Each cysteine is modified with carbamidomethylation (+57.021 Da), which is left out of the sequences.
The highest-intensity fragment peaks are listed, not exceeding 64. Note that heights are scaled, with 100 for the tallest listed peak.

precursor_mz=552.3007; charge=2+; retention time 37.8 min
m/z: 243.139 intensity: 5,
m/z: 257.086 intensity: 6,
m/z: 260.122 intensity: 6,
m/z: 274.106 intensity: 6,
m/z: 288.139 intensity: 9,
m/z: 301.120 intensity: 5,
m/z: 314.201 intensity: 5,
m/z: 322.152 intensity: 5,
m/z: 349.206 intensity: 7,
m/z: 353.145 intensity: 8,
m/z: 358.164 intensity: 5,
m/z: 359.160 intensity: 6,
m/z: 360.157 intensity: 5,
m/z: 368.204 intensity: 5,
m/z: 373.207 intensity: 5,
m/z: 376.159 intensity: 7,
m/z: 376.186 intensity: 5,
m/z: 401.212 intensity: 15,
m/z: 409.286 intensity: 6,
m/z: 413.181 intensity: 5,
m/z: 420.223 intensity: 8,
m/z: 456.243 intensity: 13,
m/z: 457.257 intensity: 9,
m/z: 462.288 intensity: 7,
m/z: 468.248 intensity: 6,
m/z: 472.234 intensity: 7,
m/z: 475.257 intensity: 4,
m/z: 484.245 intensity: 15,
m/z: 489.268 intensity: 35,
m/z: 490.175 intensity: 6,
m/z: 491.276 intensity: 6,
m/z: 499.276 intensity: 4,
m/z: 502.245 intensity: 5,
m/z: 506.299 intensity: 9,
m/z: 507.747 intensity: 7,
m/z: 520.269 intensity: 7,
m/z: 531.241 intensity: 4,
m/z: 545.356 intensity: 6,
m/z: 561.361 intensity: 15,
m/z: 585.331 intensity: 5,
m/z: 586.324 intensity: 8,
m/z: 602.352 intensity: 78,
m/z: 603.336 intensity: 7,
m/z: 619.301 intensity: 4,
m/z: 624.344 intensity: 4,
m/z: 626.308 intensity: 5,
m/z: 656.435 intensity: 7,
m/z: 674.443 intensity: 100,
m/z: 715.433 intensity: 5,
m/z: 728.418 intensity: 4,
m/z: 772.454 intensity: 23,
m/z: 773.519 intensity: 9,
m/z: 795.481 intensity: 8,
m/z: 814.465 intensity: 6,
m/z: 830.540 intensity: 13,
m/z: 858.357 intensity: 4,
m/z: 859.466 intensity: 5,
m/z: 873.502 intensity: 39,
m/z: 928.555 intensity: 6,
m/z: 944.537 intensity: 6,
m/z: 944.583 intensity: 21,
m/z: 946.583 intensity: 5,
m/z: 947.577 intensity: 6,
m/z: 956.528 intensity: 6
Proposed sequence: ETTGILLNDK
Match confidence: almost certain
Monoisotopic mass: 1102.5870 Da
Bond coverage: 6 of 9
Organism: Flavobacterium johnsoniae
Neutral mass: 1102.587 Da
Peak identities:
602.35	y5
873.50	y8
489.27	y4
772.45	y7
484.25	b5-H2O
456.24	int LLND
472.23	y4-NH3
260.12	int TTG
956.53	y9-H2O
359.16	y3-NH3
585.33	y5-NH3
502.25	b5
373.21	int TTGI
715.43	y6
376.19	y3
728.42	b7
Probable second peptide in the scan: ASNGVIVITTK/2 at m/z 551.83, with y3 349.21, y4 462.29, y5 561.36, y6 674.44

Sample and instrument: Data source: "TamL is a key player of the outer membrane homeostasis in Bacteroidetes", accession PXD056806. Sample from Flavobacterium johnsoniae. Recorded for this sample: medium: CYE medium. The protease here was trypsin. The data come from timsTOF Pro.